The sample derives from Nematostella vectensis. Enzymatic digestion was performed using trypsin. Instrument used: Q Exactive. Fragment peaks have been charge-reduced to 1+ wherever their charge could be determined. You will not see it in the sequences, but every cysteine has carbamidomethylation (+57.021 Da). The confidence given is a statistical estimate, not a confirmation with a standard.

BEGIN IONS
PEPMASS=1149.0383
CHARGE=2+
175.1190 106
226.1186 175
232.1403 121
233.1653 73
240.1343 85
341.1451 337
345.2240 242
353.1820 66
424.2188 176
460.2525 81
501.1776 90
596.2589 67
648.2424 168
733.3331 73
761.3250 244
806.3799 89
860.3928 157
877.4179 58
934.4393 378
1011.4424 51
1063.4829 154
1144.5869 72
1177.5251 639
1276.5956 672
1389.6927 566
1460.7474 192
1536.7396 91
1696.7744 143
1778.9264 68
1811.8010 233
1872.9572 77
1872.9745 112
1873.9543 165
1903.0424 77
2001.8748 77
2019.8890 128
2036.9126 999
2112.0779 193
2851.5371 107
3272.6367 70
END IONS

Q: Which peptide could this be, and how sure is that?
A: FLPQDCFIVNEGANTMDIGR
Chance of being right: 0.99

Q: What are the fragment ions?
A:
mz,ion
175.1190,y1
232.1403,y2
345.2240,y3
460.2525,y4
806.3799,y7
877.4179,y8
934.4393,y9
1063.4829,y10
1177.5251,y11
1276.5956,y12
1536.7396,y14
1696.7744,y15
1811.8010,y16
2036.9126,y18
761.3250,b6
860.3928,y8-NH3
2019.8890,y18-NH3
233.1653,a2
733.3331,a6
226.1186,PQ internal
341.1451,PQD internal
501.1776,PQDC internal
648.2424,PQDCF internal

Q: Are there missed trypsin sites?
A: None present.

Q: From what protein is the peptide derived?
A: 2-hydroxyacyl-CoA lyase 1 (NEMVEDRAFT_v1g170004, A7SFE8), residues 384 to 403.

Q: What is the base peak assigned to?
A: Peak at m/z 2036.9126, assigned y18: the last 18 residues (PQDCFIVNEGANTMDIGR), charge 1+.